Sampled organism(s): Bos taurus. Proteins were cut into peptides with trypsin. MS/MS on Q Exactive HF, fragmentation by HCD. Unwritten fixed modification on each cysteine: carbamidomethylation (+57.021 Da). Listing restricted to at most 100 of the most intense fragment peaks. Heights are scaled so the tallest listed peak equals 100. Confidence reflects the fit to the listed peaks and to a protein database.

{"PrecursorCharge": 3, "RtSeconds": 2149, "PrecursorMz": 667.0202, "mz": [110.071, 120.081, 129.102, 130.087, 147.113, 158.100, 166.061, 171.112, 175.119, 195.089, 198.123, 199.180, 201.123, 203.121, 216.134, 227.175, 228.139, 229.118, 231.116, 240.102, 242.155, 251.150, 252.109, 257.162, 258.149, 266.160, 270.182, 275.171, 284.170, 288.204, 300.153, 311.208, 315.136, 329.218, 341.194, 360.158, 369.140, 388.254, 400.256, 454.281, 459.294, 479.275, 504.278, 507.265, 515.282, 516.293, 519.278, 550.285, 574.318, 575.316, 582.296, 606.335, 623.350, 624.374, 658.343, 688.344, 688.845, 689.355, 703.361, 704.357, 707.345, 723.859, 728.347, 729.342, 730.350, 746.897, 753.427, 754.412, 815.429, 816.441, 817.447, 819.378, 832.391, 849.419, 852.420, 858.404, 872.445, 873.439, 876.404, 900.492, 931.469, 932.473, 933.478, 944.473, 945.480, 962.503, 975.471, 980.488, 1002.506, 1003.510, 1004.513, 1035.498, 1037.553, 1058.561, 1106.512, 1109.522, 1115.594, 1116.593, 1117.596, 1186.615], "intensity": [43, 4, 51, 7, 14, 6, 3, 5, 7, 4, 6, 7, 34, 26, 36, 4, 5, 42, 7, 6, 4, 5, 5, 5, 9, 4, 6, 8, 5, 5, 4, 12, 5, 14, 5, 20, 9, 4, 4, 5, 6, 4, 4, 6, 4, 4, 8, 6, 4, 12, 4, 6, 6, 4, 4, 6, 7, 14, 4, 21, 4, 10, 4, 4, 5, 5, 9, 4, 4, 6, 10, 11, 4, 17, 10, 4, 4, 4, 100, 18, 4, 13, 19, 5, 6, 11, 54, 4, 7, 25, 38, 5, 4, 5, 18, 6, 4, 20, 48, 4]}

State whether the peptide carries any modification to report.
Nope.

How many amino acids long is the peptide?
Residues: 18.

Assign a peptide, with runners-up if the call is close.
#1 AAINHVQDIHFEAVIGHK	firm, 99%

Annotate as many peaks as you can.
129.10 is y1-H2O | 110.07 is imm H | 900.49 is y8 | 849.42 is b8 | 147.11 is y1 | 962.50 is b9 | 723.86 is b13^2 | 753.43 is y7 | 519.28 is y9^2 | 130.09 is y1-NH3 | 688.85 is y12-NH3^2 | 606.34 is b6 | 688.34 is b12^2 | 945.48 is b9-NH3 | 507.27 is b5 | 550.29 is b10^2 | 284.17 is y2 | 341.19 is y3 | 746.90 is y13^2 | 454.28 is y4 | 479.28 is a5 | 815.43 is y14^2 | 1037.55 is y9 | 624.37 is y6 | 872.45 is y15^2 | 120.08 is imm F | 832.39 is b8-NH3 | 266.16 is y2-H2O

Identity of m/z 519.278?
For m/z 519.278, the assignment is y9^2: the last 9 residues (HFEAVIGHK), charge 2+.